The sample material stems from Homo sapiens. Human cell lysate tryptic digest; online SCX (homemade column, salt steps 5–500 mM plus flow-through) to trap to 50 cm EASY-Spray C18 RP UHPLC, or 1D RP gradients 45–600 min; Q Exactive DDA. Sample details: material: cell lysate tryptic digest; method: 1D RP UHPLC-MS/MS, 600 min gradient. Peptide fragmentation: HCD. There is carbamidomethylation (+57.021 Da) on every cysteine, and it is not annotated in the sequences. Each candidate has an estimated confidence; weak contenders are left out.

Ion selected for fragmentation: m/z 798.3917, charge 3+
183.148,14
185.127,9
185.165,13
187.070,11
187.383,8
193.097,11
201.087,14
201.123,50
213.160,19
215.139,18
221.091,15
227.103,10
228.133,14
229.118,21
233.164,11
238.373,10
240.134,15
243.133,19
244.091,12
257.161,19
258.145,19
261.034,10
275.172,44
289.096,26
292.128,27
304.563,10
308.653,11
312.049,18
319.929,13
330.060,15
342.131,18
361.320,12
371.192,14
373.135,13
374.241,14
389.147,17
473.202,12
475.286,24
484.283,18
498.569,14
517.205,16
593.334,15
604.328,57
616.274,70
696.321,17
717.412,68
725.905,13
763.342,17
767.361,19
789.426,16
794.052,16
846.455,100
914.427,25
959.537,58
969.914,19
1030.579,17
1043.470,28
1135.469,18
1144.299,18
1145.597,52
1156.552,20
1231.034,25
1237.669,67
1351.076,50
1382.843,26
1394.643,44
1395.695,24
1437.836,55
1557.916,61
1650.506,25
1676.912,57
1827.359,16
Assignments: 275.172 y2 +QK, 374.241 y3 +V, 475.286 y4 +T, 604.328 y5 +E, 717.412 y6 +I, 846.455 y7 +E, 959.537 y8 +L, 1030.579 y9 +A, 1145.597 y10 +D, 229.118 b2 +DL, 389.147 b3 +C, 517.205 b4 +Q, 616.274 b5 +V, 763.342 b6 +F, 1135.469 b9 +DQE, 257.161 y2-H2O, 258.145 y2-NH3, 201.123 a2, 371.192 int. QEL, 373.135 int. DQE
Best hit: DLCQVFDQELDALEIETVQK
Probability: 0.99
Elemental formula: C103H165N25O38S
Calculated monoisotopic mass: 2392.1468 Da
Error: +2.7 ppm
Matched intensity: 40%
Bonds covered: 15 of 19
Stretches of unproven order: D1-L2, D7-E9, Q19-K20